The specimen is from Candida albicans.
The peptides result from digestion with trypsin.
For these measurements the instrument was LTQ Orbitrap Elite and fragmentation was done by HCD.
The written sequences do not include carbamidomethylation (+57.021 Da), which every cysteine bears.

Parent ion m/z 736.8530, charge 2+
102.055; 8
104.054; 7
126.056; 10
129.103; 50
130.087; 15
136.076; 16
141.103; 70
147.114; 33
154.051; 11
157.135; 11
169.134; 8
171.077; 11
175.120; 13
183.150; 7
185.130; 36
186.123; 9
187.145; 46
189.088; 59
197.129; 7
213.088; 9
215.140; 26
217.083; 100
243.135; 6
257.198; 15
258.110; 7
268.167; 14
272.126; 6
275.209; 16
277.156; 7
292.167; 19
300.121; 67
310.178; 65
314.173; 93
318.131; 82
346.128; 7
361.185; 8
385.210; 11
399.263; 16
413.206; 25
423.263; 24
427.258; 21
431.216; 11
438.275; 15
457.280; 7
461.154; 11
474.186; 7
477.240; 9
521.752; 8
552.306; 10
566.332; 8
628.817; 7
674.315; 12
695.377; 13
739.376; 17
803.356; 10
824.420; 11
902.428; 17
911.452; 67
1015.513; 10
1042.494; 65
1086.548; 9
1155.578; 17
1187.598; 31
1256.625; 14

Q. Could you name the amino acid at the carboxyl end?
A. That is lysine (K).

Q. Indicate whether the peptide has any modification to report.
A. Nope.

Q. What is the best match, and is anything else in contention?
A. SETLMSEEQYKK
P(correct): 99%

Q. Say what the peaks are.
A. 147.114 y1 | 275.209 y2 | 438.275 y3 | 566.332 y4 | 695.377 y5 | 824.420 y6 | 911.452 y7 | 1042.494 y8 | 521.752 y8^2+ | 1155.578 y9 | 1256.625 y10 | 628.817 y10^2+ | 217.083 b2 | 318.131 b3 | 431.216 b4 | 129.103 y1-18 | 130.087 y1-17 | 257.198 y2-18 | 300.121 b3-18 | 413.206 b4-18 | 189.088 a2 | 187.145 internal TL-28 | 197.129 internal TL-18 | 215.140 internal TL | 258.110 internal EQ | 292.167 internal YK | 346.128 internal SEE | 474.186 internal SEEQ | 102.055 imm. E | 104.054 imm. M | 136.076 imm. Y

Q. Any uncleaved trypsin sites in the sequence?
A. 1 missed, following K11.

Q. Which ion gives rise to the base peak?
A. What appears at m/z 217.083 is b2, namely the first 2 residues (SE), charge 1+.